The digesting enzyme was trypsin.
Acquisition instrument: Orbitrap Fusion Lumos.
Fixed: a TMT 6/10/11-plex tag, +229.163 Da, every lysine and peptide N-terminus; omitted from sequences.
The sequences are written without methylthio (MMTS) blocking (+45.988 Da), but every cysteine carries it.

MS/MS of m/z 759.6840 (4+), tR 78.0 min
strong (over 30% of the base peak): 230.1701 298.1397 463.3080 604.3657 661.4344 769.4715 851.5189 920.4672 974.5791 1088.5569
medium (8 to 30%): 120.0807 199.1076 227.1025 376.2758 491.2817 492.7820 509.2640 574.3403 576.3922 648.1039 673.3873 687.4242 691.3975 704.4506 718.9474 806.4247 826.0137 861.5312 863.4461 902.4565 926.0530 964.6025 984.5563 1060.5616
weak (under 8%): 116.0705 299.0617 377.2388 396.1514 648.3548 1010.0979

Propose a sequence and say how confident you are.
FNISN(+0.98)GGPAPEAITDKIFQISK
Probability: 99%
Other possibilities: n/a

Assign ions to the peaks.
120.0807 [immonium F], 199.1076 [internal PE-CO], 227.1025 [internal PE], 230.1701 [whole tag], 298.1397 [internal APE], 376.2758 [y(1)], 377.2388 [b(1)], 463.3080 [y(2)], 491.2817 [b(2)], 574.3403 [internal TDK], 576.3922 [y(3)], 604.3657 [b(3)], 661.4344 [y(7)++], 673.3873 [b(4)-H2O], 687.4242 [y(4)-NH3], 691.3975 [b(4)], 704.4506 [y(4)], 718.9474 [y(8)++], 769.4715 [y(9)++], 806.4247 [b(5)], 826.0137 [y(10)++], 851.5189 [y(5)], 861.5312 [y(11)++], 863.4461 [b(6)], 902.4565 [b(7)-H2O], 920.4672 [b(7)], 926.0530 [y(12)++], 964.6025 [y(6)], 974.5791 [y(13)++], 1010.0979 [y(14)++], 1060.5616 [a(9)], 1088.5569 [b(9)]

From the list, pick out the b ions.
b1, b2, b3, b4, b5, b6, b7 and b9.

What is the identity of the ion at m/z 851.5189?
mz=851.5189; ion=y(5); description=the last 5 residues (FQISK), charge 1+

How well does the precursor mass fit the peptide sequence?
Expected m/z 759.6810; deviation +4.0 ppm.

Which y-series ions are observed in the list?
y1, y2, y3, y4, y5, y6, y7, y8, y9, y10, y11, y12, y13 and y14.